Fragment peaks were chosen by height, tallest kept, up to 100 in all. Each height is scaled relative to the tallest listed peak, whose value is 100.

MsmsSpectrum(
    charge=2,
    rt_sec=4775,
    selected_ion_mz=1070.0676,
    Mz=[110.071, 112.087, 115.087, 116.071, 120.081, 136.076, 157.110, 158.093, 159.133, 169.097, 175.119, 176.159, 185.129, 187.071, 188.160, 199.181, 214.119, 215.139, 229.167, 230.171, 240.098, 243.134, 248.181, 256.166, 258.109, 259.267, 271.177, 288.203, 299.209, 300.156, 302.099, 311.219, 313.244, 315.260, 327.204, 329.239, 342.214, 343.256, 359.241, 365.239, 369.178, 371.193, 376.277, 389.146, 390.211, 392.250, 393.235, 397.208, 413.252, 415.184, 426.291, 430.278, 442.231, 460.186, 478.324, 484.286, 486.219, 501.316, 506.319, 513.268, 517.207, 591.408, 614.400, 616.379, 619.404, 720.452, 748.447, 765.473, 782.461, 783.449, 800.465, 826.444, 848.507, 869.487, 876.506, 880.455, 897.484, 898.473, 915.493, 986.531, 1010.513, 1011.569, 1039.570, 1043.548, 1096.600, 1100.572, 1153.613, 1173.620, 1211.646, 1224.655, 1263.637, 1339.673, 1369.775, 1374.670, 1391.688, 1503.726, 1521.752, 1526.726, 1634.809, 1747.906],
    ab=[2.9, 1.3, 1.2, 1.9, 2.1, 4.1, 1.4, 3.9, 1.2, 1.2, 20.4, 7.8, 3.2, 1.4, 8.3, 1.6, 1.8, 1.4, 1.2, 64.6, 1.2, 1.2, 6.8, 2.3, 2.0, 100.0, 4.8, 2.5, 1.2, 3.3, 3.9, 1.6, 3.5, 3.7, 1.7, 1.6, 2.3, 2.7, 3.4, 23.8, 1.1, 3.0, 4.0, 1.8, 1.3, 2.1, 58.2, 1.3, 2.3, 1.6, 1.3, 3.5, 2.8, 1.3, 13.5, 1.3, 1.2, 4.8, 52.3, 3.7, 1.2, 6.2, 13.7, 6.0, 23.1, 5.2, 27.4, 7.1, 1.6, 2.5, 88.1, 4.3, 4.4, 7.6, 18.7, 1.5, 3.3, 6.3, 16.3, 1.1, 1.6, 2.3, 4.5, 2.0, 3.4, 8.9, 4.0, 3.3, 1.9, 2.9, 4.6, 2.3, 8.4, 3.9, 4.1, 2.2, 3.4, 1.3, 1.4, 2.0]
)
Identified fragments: {"112.087": "imm R-NH3", "136.076": "imm Y", "157.110": "y1-H2O", "158.093": "y1-NH3", "175.119": "y1", "185.129": "LA internal", "187.071": "AD internal", "214.119": "AAA internal", "215.139": "IE-CO internal", "230.171": "intact tag", "240.098": "EQ-H2O internal", "243.134": "IE internal", "256.166": "LAA internal", "258.109": "EQ internal", "271.177": "y2-NH3", "288.203": "y2", "300.156": "GEL internal", "302.099": "DGE internal", "327.204": "LAAA internal", "342.214": "y3-NH3", "359.241": "y3", "365.239": "a1", "371.193": "IEQ internal", "393.235": "b1", "413.252": "y4-NH3", "415.184": "DGEL internal", "430.278": "y4", "478.324": "a2", "484.286": "y5-NH3", "501.316": "y5", "506.319": "b2", "513.268": "y11-H2O++", "591.408": "a3", "614.400": "y6", "619.404": "b3", "720.452": "a4", "748.447": "b4", "782.461": "y8-H2O", "800.465": "y8", "848.507": "a5", "876.506": "b5", "897.484": "y9-H2O", "898.473": "y9-NH3", "915.493": "y9", "986.531": "y10", "1011.569": "a6", "1039.570": "b6", "1043.548": "y11", "1096.600": "b7", "1100.572": "y12", "1153.613": "b8", "1224.655": "b9", "1263.637": "y13", "1339.673": "b10", "1374.670": "y14-NH3", "1391.688": "y14", "1503.726": "y15-NH3"}
Peptide call: (+229.16)-YLIEQYGGADGELAAALR
Conf.: 99%
Other possibilities: none close
Intensity explained: 72% | Bonds covered: 16 of 17 | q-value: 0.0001 | Organism: Bacillus subtilis | Observed mass: 2138.121 Da

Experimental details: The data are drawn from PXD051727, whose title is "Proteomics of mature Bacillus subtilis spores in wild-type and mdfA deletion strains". The biological material was derived from Bacillus subtilis PY79. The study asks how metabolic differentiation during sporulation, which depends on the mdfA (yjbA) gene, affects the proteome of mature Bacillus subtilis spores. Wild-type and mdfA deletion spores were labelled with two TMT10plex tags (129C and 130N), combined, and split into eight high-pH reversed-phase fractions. Sample conditions: strain: PY79; material: mature spores; extract: high pH reversed-phase peptide fraction; fraction: 4. Proteolysis was carried out with trypsin. Data acquired on Orbitrap Fusion.